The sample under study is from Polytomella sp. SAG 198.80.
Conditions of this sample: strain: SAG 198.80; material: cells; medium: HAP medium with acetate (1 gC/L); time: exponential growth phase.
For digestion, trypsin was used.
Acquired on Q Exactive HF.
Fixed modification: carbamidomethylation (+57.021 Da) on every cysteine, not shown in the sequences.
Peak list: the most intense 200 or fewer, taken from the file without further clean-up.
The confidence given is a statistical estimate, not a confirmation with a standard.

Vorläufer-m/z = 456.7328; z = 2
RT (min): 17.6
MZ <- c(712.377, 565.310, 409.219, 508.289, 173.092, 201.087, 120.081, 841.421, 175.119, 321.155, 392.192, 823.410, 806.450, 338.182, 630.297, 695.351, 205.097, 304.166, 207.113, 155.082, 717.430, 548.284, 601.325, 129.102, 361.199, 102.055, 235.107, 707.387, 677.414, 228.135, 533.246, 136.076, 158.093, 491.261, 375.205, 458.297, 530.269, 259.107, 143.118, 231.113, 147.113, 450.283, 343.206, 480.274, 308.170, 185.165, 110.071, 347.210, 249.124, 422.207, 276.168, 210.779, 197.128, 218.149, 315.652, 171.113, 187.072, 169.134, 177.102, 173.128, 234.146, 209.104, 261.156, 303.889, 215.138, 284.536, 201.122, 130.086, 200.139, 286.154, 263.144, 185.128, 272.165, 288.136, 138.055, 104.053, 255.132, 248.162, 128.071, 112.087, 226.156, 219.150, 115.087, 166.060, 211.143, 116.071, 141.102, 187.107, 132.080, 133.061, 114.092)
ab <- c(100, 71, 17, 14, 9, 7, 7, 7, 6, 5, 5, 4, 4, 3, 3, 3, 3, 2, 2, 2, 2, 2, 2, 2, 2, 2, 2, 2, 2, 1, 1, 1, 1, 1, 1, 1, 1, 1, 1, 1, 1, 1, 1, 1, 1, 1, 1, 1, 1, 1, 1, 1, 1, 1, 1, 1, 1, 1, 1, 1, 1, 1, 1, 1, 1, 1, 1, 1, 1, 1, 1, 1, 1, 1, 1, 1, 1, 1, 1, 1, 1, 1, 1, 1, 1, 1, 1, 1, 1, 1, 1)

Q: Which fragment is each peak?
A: 102.055 is immonium E, 112.087 is immonium R-NH3, 120.081 is immonium F, 136.076 is immonium Y, 143.118 is internal VA-CO, 158.093 is y1-NH3, 171.113 is internal VA, 173.092 is a2, 175.119 is y1, 177.102 is internal FG-CO, 201.087 is b2, 205.097 is internal FG, 207.113 is internal AY-CO, 228.135 is internal GVA, 235.107 is internal AY, 304.166 is internal FGV, 321.155 is y2-NH3, 338.182 is y2, 375.205 is internal FGVA, 392.192 is y3-NH3, 409.219 is y3, 491.261 is y4-NH3, 508.289 is y4, 548.284 is y5-NH3, 565.310 is y5, 695.351 is y6-NH3, 712.377 is y6, 823.410 is y7-H2O, 841.421 is y7

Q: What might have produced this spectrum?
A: AEFGVAYR
Conf.: firm
Other possibilities: none found

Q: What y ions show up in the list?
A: y1, y2, y3, y4, y5, y6 and y7.

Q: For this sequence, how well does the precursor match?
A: The m/z calculates to 456.7323, so the error is +1.0 ppm.